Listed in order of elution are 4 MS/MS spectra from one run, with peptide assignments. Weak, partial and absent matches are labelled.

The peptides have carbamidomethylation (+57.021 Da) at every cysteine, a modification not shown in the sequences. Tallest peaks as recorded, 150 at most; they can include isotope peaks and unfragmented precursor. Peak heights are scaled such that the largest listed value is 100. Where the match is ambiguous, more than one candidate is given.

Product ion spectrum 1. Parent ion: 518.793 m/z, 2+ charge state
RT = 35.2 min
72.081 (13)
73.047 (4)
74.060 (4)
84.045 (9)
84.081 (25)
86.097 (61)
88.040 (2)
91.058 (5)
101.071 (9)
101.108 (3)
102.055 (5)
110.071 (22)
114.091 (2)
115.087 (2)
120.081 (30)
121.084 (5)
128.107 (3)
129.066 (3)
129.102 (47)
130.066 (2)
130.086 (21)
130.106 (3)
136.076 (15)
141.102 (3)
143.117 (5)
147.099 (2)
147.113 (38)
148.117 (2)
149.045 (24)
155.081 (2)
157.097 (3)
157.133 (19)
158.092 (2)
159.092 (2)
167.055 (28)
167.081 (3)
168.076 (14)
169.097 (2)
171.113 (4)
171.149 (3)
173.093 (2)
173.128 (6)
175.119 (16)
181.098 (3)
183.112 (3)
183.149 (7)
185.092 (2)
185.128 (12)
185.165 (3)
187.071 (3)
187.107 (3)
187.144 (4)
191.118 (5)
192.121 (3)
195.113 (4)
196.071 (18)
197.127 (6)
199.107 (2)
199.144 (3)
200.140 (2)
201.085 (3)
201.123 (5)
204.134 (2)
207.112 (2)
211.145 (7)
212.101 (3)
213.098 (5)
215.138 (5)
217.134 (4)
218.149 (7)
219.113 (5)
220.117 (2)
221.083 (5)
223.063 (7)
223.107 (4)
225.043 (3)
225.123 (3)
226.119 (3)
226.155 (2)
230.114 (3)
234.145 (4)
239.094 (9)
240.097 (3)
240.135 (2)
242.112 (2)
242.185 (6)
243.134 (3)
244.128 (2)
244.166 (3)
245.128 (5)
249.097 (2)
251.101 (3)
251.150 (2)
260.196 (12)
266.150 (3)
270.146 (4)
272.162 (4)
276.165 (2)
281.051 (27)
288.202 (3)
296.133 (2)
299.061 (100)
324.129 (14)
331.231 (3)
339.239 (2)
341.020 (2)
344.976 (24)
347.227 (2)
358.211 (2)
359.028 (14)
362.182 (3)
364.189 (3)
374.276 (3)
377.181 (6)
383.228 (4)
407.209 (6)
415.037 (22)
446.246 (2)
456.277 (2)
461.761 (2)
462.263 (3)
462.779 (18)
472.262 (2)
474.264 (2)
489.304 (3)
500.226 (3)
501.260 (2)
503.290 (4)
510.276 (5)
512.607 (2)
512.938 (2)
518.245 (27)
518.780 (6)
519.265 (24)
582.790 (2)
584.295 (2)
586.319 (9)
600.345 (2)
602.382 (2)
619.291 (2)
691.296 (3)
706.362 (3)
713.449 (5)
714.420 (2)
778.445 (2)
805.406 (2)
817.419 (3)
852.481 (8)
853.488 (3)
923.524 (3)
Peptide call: no confident match

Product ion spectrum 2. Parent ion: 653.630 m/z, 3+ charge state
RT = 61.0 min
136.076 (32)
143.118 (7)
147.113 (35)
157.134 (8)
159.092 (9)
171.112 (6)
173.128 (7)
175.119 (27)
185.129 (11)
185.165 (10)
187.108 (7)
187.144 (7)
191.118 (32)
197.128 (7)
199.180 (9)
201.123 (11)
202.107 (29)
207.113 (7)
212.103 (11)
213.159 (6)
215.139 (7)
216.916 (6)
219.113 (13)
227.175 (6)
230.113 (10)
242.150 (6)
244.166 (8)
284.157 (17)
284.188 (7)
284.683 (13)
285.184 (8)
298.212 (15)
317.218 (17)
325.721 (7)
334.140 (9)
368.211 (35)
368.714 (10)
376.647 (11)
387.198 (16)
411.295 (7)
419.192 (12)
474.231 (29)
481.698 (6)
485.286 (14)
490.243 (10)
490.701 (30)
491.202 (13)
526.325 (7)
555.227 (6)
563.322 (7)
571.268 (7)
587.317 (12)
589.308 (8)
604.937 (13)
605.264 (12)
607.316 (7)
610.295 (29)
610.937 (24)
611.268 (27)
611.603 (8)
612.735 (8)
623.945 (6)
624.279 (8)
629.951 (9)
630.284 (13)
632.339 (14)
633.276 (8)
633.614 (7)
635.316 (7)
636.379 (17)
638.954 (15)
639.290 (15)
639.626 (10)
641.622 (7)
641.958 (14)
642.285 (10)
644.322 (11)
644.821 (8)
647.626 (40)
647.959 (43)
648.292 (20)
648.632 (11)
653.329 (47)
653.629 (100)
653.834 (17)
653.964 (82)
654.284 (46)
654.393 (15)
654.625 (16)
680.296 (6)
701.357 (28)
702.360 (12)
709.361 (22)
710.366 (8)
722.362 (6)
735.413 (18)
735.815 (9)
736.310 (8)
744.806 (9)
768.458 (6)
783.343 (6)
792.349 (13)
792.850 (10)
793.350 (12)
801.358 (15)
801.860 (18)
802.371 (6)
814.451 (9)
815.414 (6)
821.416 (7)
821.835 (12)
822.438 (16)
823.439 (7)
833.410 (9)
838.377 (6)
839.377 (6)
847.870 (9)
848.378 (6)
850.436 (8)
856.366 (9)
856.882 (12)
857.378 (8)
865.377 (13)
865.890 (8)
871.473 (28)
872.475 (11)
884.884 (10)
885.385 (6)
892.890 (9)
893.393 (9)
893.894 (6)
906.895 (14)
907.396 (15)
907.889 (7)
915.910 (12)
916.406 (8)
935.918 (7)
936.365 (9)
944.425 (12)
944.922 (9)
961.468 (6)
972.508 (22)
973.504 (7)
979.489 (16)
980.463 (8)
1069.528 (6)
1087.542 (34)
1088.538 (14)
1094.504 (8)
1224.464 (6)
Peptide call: AGTQIENIDEDFRDGLK and a calcium ion in place of two protons (+37.947 Da), position not fixed by the fragments
Certainty: 0.90
Organism: Mus musculus
Labelled peaks:
147.113	y1
317.218	y3
735.413	y6
368.211	y6²⁺
850.436	y7
979.489	y8
490.243	y8²⁺
1094.504	y9
744.806	y12²⁺
801.358	y13²⁺
915.910	y15²⁺
944.425	y16²⁺
629.951	y16³⁺
230.113	b3
865.377	b8
1224.464	b11
821.835	b14²⁺
906.895	b16²⁺
833.410	y7-NH3
961.468	y8-H2O
735.815	y12-H2O²⁺
792.349	y13-H2O²⁺
856.882	y14-NH3²⁺
935.918	y16-NH3²⁺
212.103	b3-H2O
647.626	prec-H2O³⁺
653.629	prec³⁺
368.714	y6²⁺ M+1
630.284	y16³⁺ M+1
647.959	prec-H2O³⁺ M+1
648.292	prec-H2O³⁺ M+2
648.632	prec-H2O³⁺ M+3
653.964	prec³⁺ M+1
736.310	y12-H2O²⁺ M+1
792.850	y13-H2O²⁺ M+1
793.350	y13-H2O²⁺ M+2
801.860	y13²⁺ M+1
857.378	y14-NH3²⁺ M+1
907.396	b16²⁺ M+1
916.406	y15²⁺ M+1
944.922	y16²⁺ M+1

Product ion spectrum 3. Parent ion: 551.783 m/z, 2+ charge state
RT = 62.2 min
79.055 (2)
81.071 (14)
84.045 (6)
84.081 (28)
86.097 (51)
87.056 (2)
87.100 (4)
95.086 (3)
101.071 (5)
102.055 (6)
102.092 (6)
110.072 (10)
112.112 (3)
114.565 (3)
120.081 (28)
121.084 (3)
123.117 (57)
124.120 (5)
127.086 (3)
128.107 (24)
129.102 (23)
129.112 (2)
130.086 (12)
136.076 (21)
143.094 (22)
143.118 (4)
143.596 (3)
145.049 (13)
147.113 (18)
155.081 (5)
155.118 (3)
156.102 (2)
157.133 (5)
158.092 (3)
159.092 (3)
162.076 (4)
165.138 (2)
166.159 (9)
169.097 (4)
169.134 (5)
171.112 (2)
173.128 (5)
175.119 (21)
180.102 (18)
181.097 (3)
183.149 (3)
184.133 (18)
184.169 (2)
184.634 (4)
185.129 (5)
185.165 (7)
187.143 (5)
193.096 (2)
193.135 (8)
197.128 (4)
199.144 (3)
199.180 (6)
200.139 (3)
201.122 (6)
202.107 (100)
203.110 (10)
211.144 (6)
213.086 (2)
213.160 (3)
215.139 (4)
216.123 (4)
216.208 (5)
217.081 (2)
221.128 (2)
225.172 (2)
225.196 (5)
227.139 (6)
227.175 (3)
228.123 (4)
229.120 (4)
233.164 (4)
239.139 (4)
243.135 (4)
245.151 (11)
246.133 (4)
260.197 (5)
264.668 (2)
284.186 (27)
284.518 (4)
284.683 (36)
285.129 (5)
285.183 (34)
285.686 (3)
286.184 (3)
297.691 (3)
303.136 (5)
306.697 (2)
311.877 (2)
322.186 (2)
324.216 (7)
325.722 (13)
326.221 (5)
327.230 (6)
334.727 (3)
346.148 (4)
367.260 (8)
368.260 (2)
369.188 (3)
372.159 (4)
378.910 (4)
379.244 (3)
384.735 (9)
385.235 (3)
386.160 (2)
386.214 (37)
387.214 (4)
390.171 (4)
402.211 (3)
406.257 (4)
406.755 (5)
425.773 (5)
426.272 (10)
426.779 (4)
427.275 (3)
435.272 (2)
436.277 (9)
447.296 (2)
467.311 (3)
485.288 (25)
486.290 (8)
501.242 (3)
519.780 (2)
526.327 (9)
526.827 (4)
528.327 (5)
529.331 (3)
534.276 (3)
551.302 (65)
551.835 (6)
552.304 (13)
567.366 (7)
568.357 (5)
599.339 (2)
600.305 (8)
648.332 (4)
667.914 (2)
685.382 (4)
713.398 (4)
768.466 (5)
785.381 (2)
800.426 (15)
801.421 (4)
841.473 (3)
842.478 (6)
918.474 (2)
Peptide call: [Acetyl]-IM[Oxidation]SIVDPNR
Certainty: 0.75
Labelled peaks:
175.119	y1
386.214	y3
501.242	y4
600.305	y5
713.398	y6
800.426	y7
156.102	b1
303.136	b2
390.171	b3
158.092	y1-NH3
369.188	y3-NH3
239.139	b2-CH4SO
285.129	b2-H2O
372.159	b3-H2O
128.107	a1
519.780	prec-CH4SO²⁺
86.097	L/I immonium
87.056	N immonium
129.112	R immonium
87.100	L/I immonium M+1
387.214	y3 M+1

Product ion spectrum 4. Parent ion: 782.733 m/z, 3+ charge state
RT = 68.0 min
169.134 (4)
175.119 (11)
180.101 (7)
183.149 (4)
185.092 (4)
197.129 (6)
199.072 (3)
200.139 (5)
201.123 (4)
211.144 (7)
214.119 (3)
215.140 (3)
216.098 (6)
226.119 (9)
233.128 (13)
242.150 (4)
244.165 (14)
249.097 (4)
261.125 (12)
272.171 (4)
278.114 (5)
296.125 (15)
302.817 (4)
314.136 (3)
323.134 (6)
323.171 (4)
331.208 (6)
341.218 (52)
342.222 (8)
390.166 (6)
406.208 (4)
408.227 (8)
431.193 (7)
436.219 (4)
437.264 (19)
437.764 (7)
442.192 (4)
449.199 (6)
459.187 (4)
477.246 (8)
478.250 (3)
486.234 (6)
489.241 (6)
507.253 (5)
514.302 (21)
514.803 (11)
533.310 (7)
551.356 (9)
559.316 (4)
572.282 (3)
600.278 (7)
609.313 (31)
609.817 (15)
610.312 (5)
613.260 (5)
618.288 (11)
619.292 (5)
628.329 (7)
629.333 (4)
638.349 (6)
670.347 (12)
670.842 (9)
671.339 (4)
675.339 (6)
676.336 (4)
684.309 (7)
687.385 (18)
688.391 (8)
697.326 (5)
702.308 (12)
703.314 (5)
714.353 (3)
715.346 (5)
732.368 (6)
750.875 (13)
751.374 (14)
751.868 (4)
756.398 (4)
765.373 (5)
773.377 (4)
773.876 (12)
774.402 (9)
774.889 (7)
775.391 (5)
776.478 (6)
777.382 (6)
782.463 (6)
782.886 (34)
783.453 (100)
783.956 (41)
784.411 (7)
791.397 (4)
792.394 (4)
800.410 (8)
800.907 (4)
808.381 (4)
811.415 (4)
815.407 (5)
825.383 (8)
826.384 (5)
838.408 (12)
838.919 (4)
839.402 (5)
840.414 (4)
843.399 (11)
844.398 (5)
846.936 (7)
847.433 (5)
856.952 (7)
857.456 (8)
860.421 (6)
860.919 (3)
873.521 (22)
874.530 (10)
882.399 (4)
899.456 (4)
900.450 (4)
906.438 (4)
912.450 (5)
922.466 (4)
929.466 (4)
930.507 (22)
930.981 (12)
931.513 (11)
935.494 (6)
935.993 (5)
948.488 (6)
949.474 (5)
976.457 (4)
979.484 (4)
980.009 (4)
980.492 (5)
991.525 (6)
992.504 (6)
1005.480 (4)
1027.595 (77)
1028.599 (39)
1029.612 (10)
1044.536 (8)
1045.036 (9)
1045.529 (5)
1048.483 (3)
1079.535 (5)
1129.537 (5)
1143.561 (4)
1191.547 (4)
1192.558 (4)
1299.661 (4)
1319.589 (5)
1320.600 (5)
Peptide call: ESPYPGAPTFGSQPGPPQPLPPK
Certainty: 0.90
PTMs: none; Molecular formula: C109H160N26O32; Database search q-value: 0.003; Organism: Mus musculus; Specificity: one end was not made by the enzyme
Labelled peaks:
244.165	y2
341.218	y3
551.356	y5
873.521	y8
437.264	y8²⁺
1027.595	y10
514.302	y10²⁺
935.494	y19²⁺
314.136	b3
702.308	b7
1319.589	b13
199.072	b2-H2O
296.125	b3-H2O
459.187	b4-H2O
613.260	b6-H2O
882.399	b9-H2O
226.119	internal-PGA
323.171	internal-PPQ
477.246	internal-PGPPQ
486.234	internal-PYPGA
533.310	internal-PPQPL
618.288	internal-PTFGSQ
342.222	y3 M+1
437.764	y8²⁺ M+1
478.250	internal-PGPPQ M+1
514.803	y10²⁺ M+1
619.292	internal-PTFGSQ M+1
703.314	b7 M+1
874.530	y8 M+1
935.993	y19²⁺ M+1
1028.599	y10 M+1
1320.600	b13 M+1

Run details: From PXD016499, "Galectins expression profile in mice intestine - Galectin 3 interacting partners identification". Source species: Mus musculus. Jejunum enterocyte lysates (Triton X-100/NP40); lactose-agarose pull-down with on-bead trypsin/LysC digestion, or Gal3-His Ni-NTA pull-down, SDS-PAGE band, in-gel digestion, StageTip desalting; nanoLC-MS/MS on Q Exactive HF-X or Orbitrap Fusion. Recorded for this sample: strain: C57BL/6; material: jejunum enterocytes. The digestion used trypsin. Fragmentation: HCD.